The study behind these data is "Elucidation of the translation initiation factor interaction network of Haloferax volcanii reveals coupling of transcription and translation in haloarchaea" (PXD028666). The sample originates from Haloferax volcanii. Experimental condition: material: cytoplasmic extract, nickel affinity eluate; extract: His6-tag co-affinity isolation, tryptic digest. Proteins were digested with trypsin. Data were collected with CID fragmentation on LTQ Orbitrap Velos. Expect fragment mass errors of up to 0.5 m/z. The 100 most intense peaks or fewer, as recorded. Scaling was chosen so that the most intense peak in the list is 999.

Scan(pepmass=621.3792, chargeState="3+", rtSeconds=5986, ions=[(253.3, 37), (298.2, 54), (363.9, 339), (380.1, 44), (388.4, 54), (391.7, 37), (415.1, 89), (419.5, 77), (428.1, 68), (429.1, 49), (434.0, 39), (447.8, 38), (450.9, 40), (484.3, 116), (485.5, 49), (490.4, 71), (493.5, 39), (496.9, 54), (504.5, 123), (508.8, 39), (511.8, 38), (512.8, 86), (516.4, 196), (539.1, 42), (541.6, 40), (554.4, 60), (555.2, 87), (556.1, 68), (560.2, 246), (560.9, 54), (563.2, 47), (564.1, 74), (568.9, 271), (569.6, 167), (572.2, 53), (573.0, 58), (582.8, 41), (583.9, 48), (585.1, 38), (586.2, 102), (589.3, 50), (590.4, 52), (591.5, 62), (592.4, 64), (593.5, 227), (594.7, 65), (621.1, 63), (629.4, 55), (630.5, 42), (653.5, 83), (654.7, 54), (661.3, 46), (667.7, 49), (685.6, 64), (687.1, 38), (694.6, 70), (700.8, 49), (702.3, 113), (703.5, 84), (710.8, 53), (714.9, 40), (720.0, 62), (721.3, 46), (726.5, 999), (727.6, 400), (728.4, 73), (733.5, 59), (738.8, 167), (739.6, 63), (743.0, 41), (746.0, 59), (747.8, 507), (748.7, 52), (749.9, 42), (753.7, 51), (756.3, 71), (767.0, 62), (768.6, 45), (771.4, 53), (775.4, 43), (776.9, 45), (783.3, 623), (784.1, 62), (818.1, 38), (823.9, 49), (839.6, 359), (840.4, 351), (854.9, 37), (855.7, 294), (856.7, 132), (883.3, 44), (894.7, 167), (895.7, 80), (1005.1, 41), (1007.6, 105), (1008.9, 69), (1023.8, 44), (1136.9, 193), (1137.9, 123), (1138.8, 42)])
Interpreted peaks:
y3 +NVR	388.4
y4 +Q	516.4
y5 +I	629.4
y6 +P	726.5
y6++	363.9
y7 +E	855.7
y13++	747.8
y14++ +A	783.3
y15++ +I	839.6
b6	554.4
b7 +V	653.5
b9 +KL	894.7
b10 +L	1007.6
b10++	504.5
b11 +E	1136.9
b11++	568.9
y15+++ or b11-H2O++	560.2
y6 isotope	727.6
y7 isotope	856.7
b9 isotope	895.7
b11 isotope	1137.9
Candidates, best first:
- ALIAGQVKLLEPIQNVR (0.99)
Modifications: none; Chemical formula: C84H148N24O23; Mass error: +0.5 ppm; Bond coverage: 11 of 16; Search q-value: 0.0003; Protein match: Elongation factor 2 (fusA, A0A558GC71); Location: 612-628; Measured neutral mass: 1861.116 Da; Residues whose order the peaks leave open: A1-L2, G5-Q6, K8-L9, N15-R17